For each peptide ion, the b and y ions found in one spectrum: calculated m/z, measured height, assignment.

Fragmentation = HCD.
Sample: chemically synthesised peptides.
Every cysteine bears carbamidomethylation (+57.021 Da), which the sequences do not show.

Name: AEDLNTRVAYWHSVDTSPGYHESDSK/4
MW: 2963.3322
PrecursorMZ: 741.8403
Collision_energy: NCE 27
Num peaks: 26
147.113 7 y1
234.145 100 y2
433.188 9 y7++
436.204 7 y4
510.225 17 y9++
549.241 11 y15+++
604.265 9 y11++
661.778 12 y12++
702.305 11 y6
711.313 6 y13++
728.852 11 b12++
754.829 19 y14++
772.368 16 b13++
800.705 19 b21+++
823.358 18 y15++
843.719 7 b22+++
879.416 21 b15++
911.072 74 b24+++
922.091 13 y24+++
940.083 6 b25+++
973.456 14 b17++
1019.443 7 y9
1050.493 10 b19++
1132.024 7 b20++
1133.559 7 b10
1319.638 19 b11

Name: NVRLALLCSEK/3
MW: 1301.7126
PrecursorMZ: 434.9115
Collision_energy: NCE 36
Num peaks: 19
147.113 35 y1
185.614 5 b3++
214.119 5 b2
242.156 2 b4++
262.113 2 y4++
276.155 20 y2
318.655 2 y5++
363.187 55 y3
370.220 40 b3
483.304 31 b4
523.218 100 y4
545.308 8 y9++
554.341 92 b5
594.842 4 y10++
636.302 50 y5
667.425 59 b6
749.386 9 y6
780.509 5 b7
820.423 2 y7

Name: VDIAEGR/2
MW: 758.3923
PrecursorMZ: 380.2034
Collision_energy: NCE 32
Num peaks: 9
175.119 15 y1
215.103 29 b2
232.140 54 y2
273.156 1 y5++
328.187 2 b3
361.183 28 y3
432.220 97 y4
545.304 100 y5
660.331 89 y6

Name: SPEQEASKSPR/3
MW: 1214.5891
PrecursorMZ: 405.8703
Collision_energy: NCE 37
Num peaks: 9
175.119 66 y1
185.092 40 b2
272.172 48 y2
359.204 100 y3
487.299 48 y4
574.331 66 y5
645.368 56 y6
774.410 71 y7
902.469 44 y8